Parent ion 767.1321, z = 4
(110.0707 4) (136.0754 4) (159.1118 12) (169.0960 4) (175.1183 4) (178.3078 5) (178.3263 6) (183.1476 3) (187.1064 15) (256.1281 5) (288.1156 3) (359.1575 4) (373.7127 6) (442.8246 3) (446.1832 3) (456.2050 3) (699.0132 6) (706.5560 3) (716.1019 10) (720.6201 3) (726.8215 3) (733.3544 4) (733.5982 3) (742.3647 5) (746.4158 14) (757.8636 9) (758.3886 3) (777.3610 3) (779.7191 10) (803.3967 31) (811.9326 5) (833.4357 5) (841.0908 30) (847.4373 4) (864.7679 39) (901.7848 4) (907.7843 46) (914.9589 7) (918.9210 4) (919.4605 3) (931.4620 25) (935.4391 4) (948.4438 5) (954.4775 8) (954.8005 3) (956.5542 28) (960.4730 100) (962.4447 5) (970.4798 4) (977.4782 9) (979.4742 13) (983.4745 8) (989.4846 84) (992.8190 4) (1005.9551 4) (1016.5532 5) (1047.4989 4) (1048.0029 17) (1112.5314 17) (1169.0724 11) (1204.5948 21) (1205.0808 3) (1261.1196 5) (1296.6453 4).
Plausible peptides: {"VSSAEAIALEHEYSAHNYHPLPVVFER": "99%"}
Elemental formula: C139H205N37O42
Monoisotopic mass: 3064.5043 Da
Mass error: -1.6 ppm
Share of listed intensity explained: 80%
Residues the ladder does not order: S14-H19, P20-L21, P22-E26
Assignments: 110.0707 (immonium H), 136.0754 (immonium Y), 159.1118 (a2+), 169.0960 (b2-H2O+), 175.1183 (y1+), 187.1064 (b2+), 256.1281 (b3-H2O+), 359.1575 (internal SAEA), 373.7127 (y6++), 456.2050 (b5-H2O+), 699.0132 (y17+++), 742.3647 (y26++++), 746.4158 (y6+), 779.7191 (y19+++), 803.3967 (y20+++), 833.4357 (y14++), 841.0908 (y21+++), 864.7679 (y22+++), 907.7843 (y23+++), 914.9589 (y15++), 931.4620 (y24+++), 956.5542 (y8+), 960.4730 (y25+++), 970.4798 (y16-H2O++), 979.4742 (y16++), 989.4846 (y26+++), 1048.0029 (y17++), 1112.5314 (y18++), 1169.0724 (y19++), 1204.5948 (y20++), 1261.1196 (y21++), 1296.6453 (y22++)

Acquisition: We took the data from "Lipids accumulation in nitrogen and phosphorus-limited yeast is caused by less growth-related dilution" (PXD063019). Organisms in this study: Yarrowia lipolytica and Rhodotorula toruloides. Recorded for this sample: strain: IFO0880; material: cells; method: label-free data-dependent acquisition, Orbitrap Fusion Lumos. Cleavage enzyme: trypsin. Fragmentation was carried out by HCD.